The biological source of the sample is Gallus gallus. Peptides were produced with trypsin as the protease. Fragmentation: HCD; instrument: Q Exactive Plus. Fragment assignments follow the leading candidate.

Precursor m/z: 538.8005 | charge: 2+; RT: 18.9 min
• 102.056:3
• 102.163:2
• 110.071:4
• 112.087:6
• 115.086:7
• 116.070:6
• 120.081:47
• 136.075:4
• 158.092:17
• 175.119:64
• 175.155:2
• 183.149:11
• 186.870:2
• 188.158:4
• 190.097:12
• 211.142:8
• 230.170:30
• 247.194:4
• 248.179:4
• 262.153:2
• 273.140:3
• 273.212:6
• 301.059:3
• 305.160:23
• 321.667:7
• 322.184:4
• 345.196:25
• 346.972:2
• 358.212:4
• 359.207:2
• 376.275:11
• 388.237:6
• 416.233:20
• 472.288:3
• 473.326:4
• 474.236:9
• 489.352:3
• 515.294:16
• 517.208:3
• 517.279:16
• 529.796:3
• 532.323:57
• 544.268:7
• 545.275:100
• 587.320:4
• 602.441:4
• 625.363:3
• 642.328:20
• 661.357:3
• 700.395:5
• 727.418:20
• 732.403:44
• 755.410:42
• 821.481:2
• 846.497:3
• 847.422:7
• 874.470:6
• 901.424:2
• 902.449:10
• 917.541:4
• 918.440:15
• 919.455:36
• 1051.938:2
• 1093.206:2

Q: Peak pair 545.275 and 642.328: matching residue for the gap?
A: The peaks are 97.053 apart, matching proline (P) with residue mass 97.053.

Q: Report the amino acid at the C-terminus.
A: Arginine, i.e. R.

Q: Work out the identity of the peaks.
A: imm(E) at 102.056; imm(R-NH3) at 112.087; imm(F) at 120.081; y1-NH3 at 158.092; y1 at 175.119; internal PL-CO at 183.149; internal PL at 211.142; cleaved tag at 230.170; y2-NH3 at 305.160; y2 at 322.184; b1 at 345.196; internal PLF at 358.212; a2 at 388.237; b2 at 416.233; y4-NH3 at 515.294; a3 at 517.279; parent-H2O²⁺ at 529.796; y4 at 532.323; b3 at 545.275; b4 at 642.328; a5 at 727.418; y6 at 732.403; b5 at 755.410

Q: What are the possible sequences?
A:
- (tmt)-DAEPLFR: 99%

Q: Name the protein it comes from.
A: Inositol polyphosphate-1-phosphatase (INPP1, A0A8V0ZXZ7), residues 24 to 30.

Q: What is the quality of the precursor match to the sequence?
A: The computed m/z is 538.8005; the error is therefore 0.0 ppm.

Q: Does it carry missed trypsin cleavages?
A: No missed sites.

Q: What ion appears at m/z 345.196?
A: The peak at m/z 345.196 comes from b1, that is, the first residue (D), charge 1+.